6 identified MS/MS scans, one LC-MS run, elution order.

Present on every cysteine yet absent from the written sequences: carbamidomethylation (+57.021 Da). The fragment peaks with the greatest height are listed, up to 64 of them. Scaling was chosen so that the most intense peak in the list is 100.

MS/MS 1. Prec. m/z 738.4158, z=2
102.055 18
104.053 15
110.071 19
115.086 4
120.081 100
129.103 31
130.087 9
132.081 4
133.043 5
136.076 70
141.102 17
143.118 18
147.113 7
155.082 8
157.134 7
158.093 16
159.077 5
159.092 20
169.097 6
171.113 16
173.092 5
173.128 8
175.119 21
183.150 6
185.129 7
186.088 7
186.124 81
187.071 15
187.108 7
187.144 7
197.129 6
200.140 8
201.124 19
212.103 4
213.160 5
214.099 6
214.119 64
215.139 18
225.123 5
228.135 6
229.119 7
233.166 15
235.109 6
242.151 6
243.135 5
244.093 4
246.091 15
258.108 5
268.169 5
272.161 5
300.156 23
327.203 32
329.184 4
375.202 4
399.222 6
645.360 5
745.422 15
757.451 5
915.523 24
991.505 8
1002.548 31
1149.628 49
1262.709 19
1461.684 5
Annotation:
175.119 y1 +R
757.451 y6
915.523 y8 +GT
1002.548 y9 +S
1149.628 y10 +F
1262.709 y11 +L
214.119 b2 +NV
327.203 b3 +L
158.093 y1-NH3
186.124 a2
159.077 int GT
187.144 int TI-CO
197.129 int TI-H2O
200.140 int NL-CO
213.160 int VL
215.139 int TI
225.123 int LE-H2O
228.135 int NL
235.109 int FS
243.135 int LE
244.093 int EN
272.161 int GTI
102.055 imm E
120.081 imm F
Top candidate: NVLFSGTILENLR
Confidence in the match: high, 90%
Also possible: none found
Mods: none | Elemental formula: C66H110N18O20 | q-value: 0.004

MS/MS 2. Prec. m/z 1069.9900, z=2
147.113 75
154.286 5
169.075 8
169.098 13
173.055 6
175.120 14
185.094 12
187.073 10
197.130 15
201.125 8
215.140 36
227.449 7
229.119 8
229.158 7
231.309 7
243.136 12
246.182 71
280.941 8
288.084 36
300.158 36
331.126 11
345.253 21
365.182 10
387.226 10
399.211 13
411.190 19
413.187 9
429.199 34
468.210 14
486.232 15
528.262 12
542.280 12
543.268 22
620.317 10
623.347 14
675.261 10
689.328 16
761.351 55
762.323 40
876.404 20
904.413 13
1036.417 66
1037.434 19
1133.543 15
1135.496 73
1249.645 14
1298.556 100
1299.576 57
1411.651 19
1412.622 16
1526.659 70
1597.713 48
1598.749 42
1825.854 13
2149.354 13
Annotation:
175.120 y1 +R
399.211 y3 +SH
543.268 y5 +GS
876.404 y8 +DAF
1036.417 y9 +C
1135.496 y10 +V
1298.556 y11 +Y
1411.651 y12 +L
1526.659 y13 +D
1597.713 y14 +A
1825.854 y16 +DL
243.136 b2 +EL
429.199 b4 +AD
542.280 b5 +L
904.413 y16-H2O^2
411.190 b4-H2O
215.140 a2
187.073 int AD
201.125 int DL-CO
229.119 int DL
300.158 int LAD
Top candidate: ELADLADLYVCDAFGSSHR
Confidence in the match: very high, 99%
Also possible: none found
Mods: only the fixed ones | Elemental formula: C92H139N25O32S | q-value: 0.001

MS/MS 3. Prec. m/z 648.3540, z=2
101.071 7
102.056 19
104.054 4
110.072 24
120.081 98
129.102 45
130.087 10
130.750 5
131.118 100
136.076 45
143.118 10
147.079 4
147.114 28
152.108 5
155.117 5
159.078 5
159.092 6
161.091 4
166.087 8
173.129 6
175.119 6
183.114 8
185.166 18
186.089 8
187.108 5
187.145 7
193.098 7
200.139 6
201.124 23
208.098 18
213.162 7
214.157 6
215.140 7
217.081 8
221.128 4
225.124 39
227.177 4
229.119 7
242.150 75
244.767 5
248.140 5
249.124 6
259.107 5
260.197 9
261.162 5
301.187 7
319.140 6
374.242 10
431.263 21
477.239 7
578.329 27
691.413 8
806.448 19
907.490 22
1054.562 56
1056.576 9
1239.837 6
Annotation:
147.114 y1 +K
260.197 y2 +L
374.242 y3 +N
431.263 y4 +G
578.329 y5 +F
691.413 y6 +L
806.448 y7 +D
907.490 y8 +T
1054.562 y9 +F
242.150 b2 +LQ
129.102 y1-H2O
130.087 y1-NH3
225.124 b2-NH3
214.157 a2
201.124 int DL-CO
217.081 int TD
221.128 int FT-CO
229.119 int DL
249.124 int FT
261.162 int LF
319.140 int FGN
477.239 int FTDL
101.071 imm Q
120.081 imm F
Top candidate: LQFTDLFGNLK
Confidence in the match: very high, 99%
Also possible: none found
Mods: none | Elemental formula: C61H94N14O17 | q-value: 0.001

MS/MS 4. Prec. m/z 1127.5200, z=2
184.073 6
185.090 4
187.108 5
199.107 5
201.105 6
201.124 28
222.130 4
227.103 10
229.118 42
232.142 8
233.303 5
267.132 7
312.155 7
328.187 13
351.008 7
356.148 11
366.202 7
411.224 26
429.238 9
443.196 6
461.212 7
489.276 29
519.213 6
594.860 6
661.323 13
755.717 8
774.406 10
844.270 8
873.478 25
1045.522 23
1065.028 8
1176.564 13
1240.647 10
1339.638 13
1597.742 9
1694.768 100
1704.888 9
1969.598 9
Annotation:
489.276 y4
661.323 y6 +GD
774.406 y7 +I
873.478 y8 +V
1045.522 y10 +GD
1176.564 y11 +M
1339.638 y12 +Y
1597.742 y14 +EE
1694.768 y15 +P
229.118 b2 +VE
328.187 b3 +V
429.238 b4 +T
411.224 b4-H2O
201.124 a2
199.107 int PE-CO
227.103 int PE
Top candidate: VEVTMPEEYMGDVIGDLNSR
Confidence in the match: very high, 99%
Also possible: none found
Mods: none | Elemental formula: C95H152N24O35S2 | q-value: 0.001

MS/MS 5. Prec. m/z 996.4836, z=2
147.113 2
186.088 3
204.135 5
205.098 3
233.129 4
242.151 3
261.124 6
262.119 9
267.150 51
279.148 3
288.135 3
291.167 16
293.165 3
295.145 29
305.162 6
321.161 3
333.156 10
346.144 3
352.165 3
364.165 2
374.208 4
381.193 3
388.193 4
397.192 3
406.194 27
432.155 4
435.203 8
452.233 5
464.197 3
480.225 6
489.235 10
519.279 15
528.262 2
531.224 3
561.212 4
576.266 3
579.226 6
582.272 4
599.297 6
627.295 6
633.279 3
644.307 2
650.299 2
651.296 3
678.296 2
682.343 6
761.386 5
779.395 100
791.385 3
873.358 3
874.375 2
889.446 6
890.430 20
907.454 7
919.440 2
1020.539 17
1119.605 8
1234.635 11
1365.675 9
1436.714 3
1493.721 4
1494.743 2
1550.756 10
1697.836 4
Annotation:
147.113 y1 +K
204.135 y2 +G
779.395 y7
907.454 y8 +Q
1020.539 y9 +L
1119.605 y10 +V
1234.635 y11 +D
1365.675 y12 +M
1436.714 y13 +A
1493.721 y14 +G
1550.756 y15 +G
1697.836 y16 +F
295.145 b2 +FF
627.295 b6
873.358 b8 +MD
761.386 y7-H2O
889.446 y8-H2O
890.430 y8-NH3
267.150 a2
599.297 a6
186.088 int GGA
205.098 int FG
242.151 int LQ
262.119 int FGG
333.156 int FGGA
346.144 int MDV
352.165 int FFG
576.266 int P[Oxidation]YIDA
Top candidate: FFFGGAMDVLQP[Oxidation]YIDAGK
Confidence in the match: very high, 99%
Also possible: none found
Mods: oxidation on P12 | Elemental formula: C94H134N20O26S

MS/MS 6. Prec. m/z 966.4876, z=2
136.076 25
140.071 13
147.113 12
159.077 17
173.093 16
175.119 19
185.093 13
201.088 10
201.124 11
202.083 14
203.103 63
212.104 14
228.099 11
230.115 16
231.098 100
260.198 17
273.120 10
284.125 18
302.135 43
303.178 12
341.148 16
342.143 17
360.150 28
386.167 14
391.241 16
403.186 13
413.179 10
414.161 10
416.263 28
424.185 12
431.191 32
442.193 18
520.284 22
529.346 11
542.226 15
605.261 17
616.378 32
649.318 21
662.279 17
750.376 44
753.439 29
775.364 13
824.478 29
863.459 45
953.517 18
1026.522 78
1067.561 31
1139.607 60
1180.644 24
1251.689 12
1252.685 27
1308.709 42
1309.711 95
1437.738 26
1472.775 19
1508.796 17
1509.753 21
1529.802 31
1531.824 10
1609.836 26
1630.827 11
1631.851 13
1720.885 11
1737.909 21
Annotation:
147.113 y1 +K
260.198 y2 +L
391.241 y3 +M
520.284 y4 +E
649.318 y5 +E
750.376 y6 +T
863.459 y7 +L
1026.522 y8 +Y
1139.607 y9 +L
1252.685 y10 +L
1309.711 y11 +G
1472.775 y12 +Y
1529.802 y13 +G
1630.827 y14 +T
231.098 b2 +TE
302.135 b3 +A
403.186 b4 +T
284.125 b3-H2O
442.193 b5-H2O
605.261 b6-H2O
662.279 b7-H2O
775.364 b8-H2O
203.103 a2
159.077 int TG
173.093 int AT
201.088 int EA
212.104 int ATG-H2O
230.115 int ATG
136.076 imm Y
Top candidate: TEATGYGLLYLTEEMLK
Confidence in the match: very high, 99%
Also possible: none found
Mods: none | Elemental formula: C87H138N18O29S | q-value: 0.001

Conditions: The proteins had been digested by trypsin. Source instrument: Q Exactive.